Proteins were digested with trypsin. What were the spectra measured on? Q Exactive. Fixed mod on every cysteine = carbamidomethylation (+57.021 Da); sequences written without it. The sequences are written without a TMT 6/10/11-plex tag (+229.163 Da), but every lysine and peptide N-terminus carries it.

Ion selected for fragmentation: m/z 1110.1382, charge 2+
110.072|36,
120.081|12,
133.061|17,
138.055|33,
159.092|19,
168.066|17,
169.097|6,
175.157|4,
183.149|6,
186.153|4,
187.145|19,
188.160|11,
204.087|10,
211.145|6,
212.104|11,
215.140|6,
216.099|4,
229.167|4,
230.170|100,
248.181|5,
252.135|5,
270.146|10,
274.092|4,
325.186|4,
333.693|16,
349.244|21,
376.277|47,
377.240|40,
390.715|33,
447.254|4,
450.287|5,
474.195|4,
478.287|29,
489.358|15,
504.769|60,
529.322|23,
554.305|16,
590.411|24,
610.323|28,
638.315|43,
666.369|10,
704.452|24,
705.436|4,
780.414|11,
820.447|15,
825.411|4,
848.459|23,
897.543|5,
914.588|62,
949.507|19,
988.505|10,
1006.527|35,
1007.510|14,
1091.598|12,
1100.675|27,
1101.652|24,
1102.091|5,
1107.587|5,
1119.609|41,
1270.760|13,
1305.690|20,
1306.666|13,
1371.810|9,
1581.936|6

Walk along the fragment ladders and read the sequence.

Taking the precursor at m/z 1110.1382 with its charge of 2+, we get a neutral mass of 2218.262 Da.

In the y series, reading runs from the C-terminus and begins at water plus a proton (19.018):
y1 376.277: +357.259 = K(+229.16)
y2 489.358: +113.081 = L/I
y3 590.411: +101.053 = T
y4 704.452: +114.041 = N
y6 914.588: +210.136 = a gap that fits L/I + P (order open)
y7 1100.675: +186.087 = W
y? 1371.810: +271.135 = a gap that fits D + R (order open)
y? 1581.936: +210.126 = a gap that fits L/I + P (order open)
End of the y ladder to MH+: 637.33 = unidentified residues

Series: b; read from: N-terminus; start: a proton (1.007):
b1 377.240: +376.233 = F with the terminal +229.16
b2 478.287: +101.047 = T
b3 638.315: +160.028 = C(+57.02)
b5 848.459: +210.144 = a gap that fits L/I + P (order open)
b6 949.507: +101.048 = T
b7 1006.527: +57.020 = G
b8 1119.609: +113.082 = L/I
b9 1305.690: +186.081 = W

That gives FTC<210.144>TGLW<210.136>NTLK; these steps do not settle the rest. Any L could be I.

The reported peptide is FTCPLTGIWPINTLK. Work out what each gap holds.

Gap 210.144 -> PL (210.137)
Gap 210.136 -> PI (210.137)
Calculated mass 2218.259 Da; observed 2218.262 Da.

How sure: 99%
Annotation: whole tag at 230.17 | y6 at 914.59 | y1 at 376.28 | b3 at 638.32 | b8 at 1119.61 | b1 at 377.24 | b7 at 1006.53 | b2 at 478.29 | a3 at 610.32 | y7 at 1100.68 | y3 at 590.41 | y4 at 704.45 | b5 at 848.46 | a1 at 349.24 | b9 at 1305.69 | immonium W at 159.09 | b6 at 949.51 | internal LT-CO at 187.15 | y2 at 489.36 | y9 at 1270.76 | immonium F at 120.08 | b7-H2O at 988.51 | y10 at 1371.81 | internal LT at 215.14 | internal PL at 211.15 | internal PL-CO at 183.15 | y12 at 1581.94 | y6-NH3 at 897.54 | a2 at 450.29 | internal NT at 216.10 | internal PIN at 325.19